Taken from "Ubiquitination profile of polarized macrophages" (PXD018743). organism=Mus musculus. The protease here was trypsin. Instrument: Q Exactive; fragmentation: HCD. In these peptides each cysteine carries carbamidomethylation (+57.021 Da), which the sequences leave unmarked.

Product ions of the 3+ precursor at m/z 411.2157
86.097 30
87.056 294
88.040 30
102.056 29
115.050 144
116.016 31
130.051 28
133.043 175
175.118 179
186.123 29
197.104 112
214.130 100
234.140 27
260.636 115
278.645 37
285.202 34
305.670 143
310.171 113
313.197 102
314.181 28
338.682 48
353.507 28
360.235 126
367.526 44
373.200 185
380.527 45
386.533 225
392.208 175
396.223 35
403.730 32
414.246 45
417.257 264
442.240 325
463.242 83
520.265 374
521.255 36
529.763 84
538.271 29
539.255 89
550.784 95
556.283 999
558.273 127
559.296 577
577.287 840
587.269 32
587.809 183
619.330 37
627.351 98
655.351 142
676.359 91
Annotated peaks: 87.06 is Imm-N | 102.06 is Imm-E | 133.04 is Imm-C(cam) | 175.12 is y(1) | 197.10 is b(2)-NH3 | 214.13 is b(2) | 278.65 is b(5)^2 | 285.20 is a(3) | 313.20 is b(3) | 338.68 is y(4)^2 | 392.21 is y(8)^3 | 414.25 is a(4) | 417.26 is y(2) | 442.24 is b(4) | 520.27 is b(8)-H2O^2 | 538.27 is b(5)-H2O | 539.26 is b(5)-NH3 | 556.28 is b(5) | 577.29 is y(3) | 587.81 is y(8)^2 | 655.35 is b(6) | 676.36 is y(4)
Match: GRVENVCK[GG]R
Reliability: confident
Lower-ranked matches: none close
Mods: a diglycine remnant of ubiquitin on K8 | Theoretical neutral mass: 1230.6251 Da | Matched intensity: 64% | Bonds covered: 8 of 8 | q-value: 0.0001 | Source protein: Diphthine--ammonia ligase (Dph6, Q9CQ28) | Location: 124-132 | Protein's organism: Mus musculus | Stretches of unproven order: none